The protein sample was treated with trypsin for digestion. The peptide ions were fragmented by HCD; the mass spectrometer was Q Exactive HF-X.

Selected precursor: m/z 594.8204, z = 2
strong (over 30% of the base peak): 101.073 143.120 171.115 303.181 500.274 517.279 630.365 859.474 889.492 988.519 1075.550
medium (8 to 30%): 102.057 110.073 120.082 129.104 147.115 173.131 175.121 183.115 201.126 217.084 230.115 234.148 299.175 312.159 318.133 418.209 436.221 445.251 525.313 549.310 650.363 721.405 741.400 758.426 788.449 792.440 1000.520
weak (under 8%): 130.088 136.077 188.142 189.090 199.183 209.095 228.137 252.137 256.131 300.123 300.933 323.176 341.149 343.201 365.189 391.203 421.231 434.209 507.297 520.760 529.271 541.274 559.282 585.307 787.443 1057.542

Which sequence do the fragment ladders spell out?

The precursor appears at m/z 594.8204 with charge 2+; its neutral mass is 1187.626 Da.

The y series is read from the C-terminus and starts from water plus a proton (19.018):
y1 175.121: +156.103 = R
y(n) 303.181: +128.060 = a gap that may be Q, or A + G (this step gives no order)
y(n) 418.209: +115.028 = D
y(n) 517.279: +99.070 = V
y(n) 630.365: +113.086 = L/I
y(n) 758.426: +128.061 = Q
y(n) 859.474: +101.048 = T
y(n) 988.519: +129.045 = E
y(n) 1075.550: +87.031 = S
Beyond the last y ion, up to the whole peptide (MH+): 113.08 = L/I

From the N-terminus, the b series, with one proton (1.007) as its origin:
b2 201.126: +200.119 = a gap that may be L/I + S, or T + V (this step gives no order)
b(n) 559.282: +358.156 = an unresolved gap

From these steps alone: LSETQLVD[gap 128.060]R. Read L as L or I.

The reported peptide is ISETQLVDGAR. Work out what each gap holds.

128.060 = GA (calculated 128.059)
The peptide's calculated mass is 1187.615 Da.

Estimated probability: 99%
Marked peaks: 101.073 immonium Q, 517.279 y5, 630.365 y6, 303.181 y3, 1075.550 y10, 859.474 y8, 988.519 y9, 173.131 a2, 418.209 y4, 758.426 y7, 201.126 b2, 312.159 b3-H2O, 183.115 b2-H2O, 102.057 immonium E, 741.400 y7-NH3, 318.133 SET internal, 175.121 y1, 529.271 y10-H2O^2, 559.282 b5, 1057.542 y10-H2O, 541.274 b5-H2O, 343.201 TQL internal, 421.231 y8-H2O^2, 300.123 SET-H2O internal
Another precursor seems to contribute: AVQPAATLAMSK, 2+, precursor 594.33. Ions: 147.115 y1, 171.115 b2, 234.148 y2, 299.175 b3, 365.189 y3, 549.310 y5, 650.363 y6, 721.405 y7, 792.440 y8, 889.492 y9